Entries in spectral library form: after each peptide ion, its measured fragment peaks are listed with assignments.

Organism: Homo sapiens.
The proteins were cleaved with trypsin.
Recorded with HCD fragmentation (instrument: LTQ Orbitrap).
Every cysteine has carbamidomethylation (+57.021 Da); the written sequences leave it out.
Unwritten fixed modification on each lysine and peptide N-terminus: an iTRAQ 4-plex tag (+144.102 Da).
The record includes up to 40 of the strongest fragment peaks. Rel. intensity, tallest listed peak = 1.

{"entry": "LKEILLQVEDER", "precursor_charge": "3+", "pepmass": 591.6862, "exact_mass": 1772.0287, "mz": [120.081,145.113,158.092,175.119,251.705,265.702,269.125,286.151,287.135,291.215,301.203,304.161,316.226,329.222,330.224,372.768,386.270,386.766,402.249,419.188,429.310,442.810,443.308,454.194,499.850,508.362,515.334,530.400,548.232,563.878,647.299,659.439,735.949,757.346,758.333,763.450,772.523,775.359,885.606,888.442], "rel": [0.044,0.132,0.043,0.255,0.073,0.134,0.041,0.090,0.118,0.100,0.064,0.581,0.377,0.072,1.000,0.320,0.078,0.579,0.050,0.069,0.198,0.047,0.480,0.044,0.079,0.041,0.047,0.040,0.104,0.123,0.248,0.150,0.057,0.047,0.103,0.042,0.157,0.129,0.109,0.052], "annotation": ["","","y1-NH3","y1","","b2²⁺","","y2-H2O","y2-NH3","","","y2","","","b3²⁺","","","b4²⁺","internal KE","y3","","","b5²⁺","","b6²⁺","","internal KEI","b2","y4","b7²⁺","y5","b3","","y6-H2O","y6-NH3","","b4","y6","b5","y7"]}
Estimated confidence: 0.99

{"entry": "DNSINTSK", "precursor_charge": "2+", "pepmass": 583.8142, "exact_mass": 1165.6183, "mz": [101.088,103.054,105.070,121.065,145.108,167.092,188.151,246.156,260.135,274.153,291.215,357.191,378.247,388.267,421.190,425.707,433.216,443.201,461.213,465.277,475.227,476.600,476.934,479.294,488.296,489.278,543.313,543.808,551.824,552.320,556.285,574.811,575.305,593.336,617.339,688.337,706.420,830.488,959.528,1022.523], "rel": [0.117,0.066,0.098,0.094,0.214,0.143,0.128,0.068,0.124,0.084,0.465,0.081,0.614,0.111,0.099,0.128,0.120,0.303,0.128,0.080,0.114,0.333,0.208,0.235,0.076,0.170,0.100,0.111,0.088,1.000,0.110,0.095,0.222,0.285,0.094,0.069,0.113,0.079,0.065,0.068], "annotation": ["","","","","intact tag","","","","b1","","y1","","y2","","","","a3","b3-H2O","b3","","","","","y3","","","","","","","b4-H2O","precursor-H2O²⁺","precursor-NH3²⁺","y4","","b5","y5","","",""]}
Estimated confidence: 0.99

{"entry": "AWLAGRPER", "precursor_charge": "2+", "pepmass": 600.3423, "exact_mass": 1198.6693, "mz": [101.087,110.071,136.075,141.102,145.109,158.092,163.119,167.093,175.119,216.146,290.146,291.215,348.235,368.718,378.245,401.214,402.222,404.510,427.275,452.184,465.187,471.190,471.524,487.315,489.243,513.287,515.308,520.247,522.291,529.274,549.245,570.324,591.336,591.830,618.270,625.343,636.239,677.772,685.373,706.280], "rel": [0.221,0.629,0.241,0.202,0.605,0.231,0.304,0.894,1.000,0.217,0.484,0.723,0.192,0.215,0.196,0.406,0.234,0.388,0.254,0.178,0.225,0.758,0.338,0.183,0.199,0.179,0.332,0.299,0.331,0.193,0.187,0.258,0.358,0.490,0.224,0.266,0.416,0.273,0.190,0.501], "annotation": ["","","","","intact tag","y1-NH3","","","y1","b1","","","","","","y3","b2","","","","","","","a3","","b8²⁺","b3","","","","","","precursor-H2O²⁺","precursor-NH3²⁺","","","","","y6",""]}
Estimated confidence: 0.99

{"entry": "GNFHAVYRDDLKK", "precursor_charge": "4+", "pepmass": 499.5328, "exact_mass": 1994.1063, "mz": [101.088,110.071,120.081,136.076,145.109,163.119,167.093,175.119,280.178,286.656,291.215,300.654,301.199,316.173,336.172,338.751,378.247,396.265,404.299,435.247,440.236,463.242,495.281,532.394,553.321,600.300,602.803,603.304,613.359,617.675,618.009,660.316,660.817,662.893,663.396,666.405,676.497,698.413,698.915,719.458], "rel": [0.118,0.198,0.116,0.101,0.155,0.137,0.221,0.082,0.088,0.106,0.391,0.098,0.080,0.163,0.060,1.000,0.160,0.162,0.080,0.290,0.169,0.217,0.072,0.126,0.161,0.057,0.073,0.106,0.058,0.141,0.371,0.283,0.408,0.092,0.112,0.068,0.059,0.138,0.228,0.126], "annotation": ["","imm H","imm F","imm Y","intact tag","","","","","","y1","b4²⁺","","b2","b5²⁺","y3²⁺","","y4²⁺","","a3","","b3","precursor-NH3⁴⁺","","","b4","b9²⁺","b9²⁺ isotope","y7²⁺","","","b10²⁺","b10²⁺ isotope","y8²⁺","y8²⁺ isotope","","y3","y9²⁺","y9²⁺ isotope",""]}
Estimated confidence: 0.99

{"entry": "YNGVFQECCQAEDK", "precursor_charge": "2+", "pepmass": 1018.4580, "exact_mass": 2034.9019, "mz": [101.087,120.081,129.066,133.042,138.055,143.081,145.109,171.076,173.534,212.103,213.087,246.193,274.187,280.179,291.215,308.172,406.242,422.215,423.198,426.780,426.816,443.741,446.203,479.237,504.954,517.276,533.287,535.287,537.195,550.310,571.290,578.306,606.322,657.332,697.381,698.383,725.377,1280.984,1445.921,1726.418], "rel": [0.041,0.130,0.043,0.039,0.042,0.045,0.271,0.066,0.029,0.032,0.028,0.055,0.030,0.036,1.000,0.059,0.249,0.088,0.117,0.035,0.033,0.029,0.042,0.561,0.031,0.103,0.044,0.105,0.028,0.360,0.032,0.293,0.157,0.042,0.028,0.034,0.116,0.029,0.027,0.027], "annotation": ["","imm F","","imm C(cam)","","","intact tag","","","","","","y1-NH3","a1","y1","b1","y2","b2","","","","","","b3","","y3-H2O","","y3","","a4","","b4","y4","","a5","","b5","","",""]}
Estimated confidence: 0.99

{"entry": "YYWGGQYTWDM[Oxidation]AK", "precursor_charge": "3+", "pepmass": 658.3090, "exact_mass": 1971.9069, "mz": [101.087,107.049,129.066,130.065,132.081,136.076,142.065,145.109,159.092,160.076,169.076,170.060,187.087,192.102,197.107,202.086,246.193,285.086,291.214,308.172,362.251,365.187,428.262,445.288,471.235,509.286,542.305,560.315,585.278,613.324,624.314,629.319,666.802,714.336,746.395,771.357,788.383,810.392,847.443,899.415], "rel": [0.104,0.081,0.100,0.727,0.655,0.295,0.179,0.435,0.272,0.060,0.078,0.276,0.082,0.082,0.068,0.079,0.081,0.056,0.814,0.083,0.752,0.076,0.051,1.000,0.120,0.469,0.055,0.595,0.082,0.105,0.541,0.160,0.054,0.279,0.262,0.188,0.138,0.144,0.049,0.116], "annotation": ["","","","","","imm Y","","intact tag","imm W","","","","","","","","","","y1","b1","y2","","","y3-CH4SO","b2","y3","","y4-CH4SO","","","y4","a3","","b4","y5-CH4SO","b5","","y5","y6-CH4SO","b6"]}
Estimated confidence: 0.99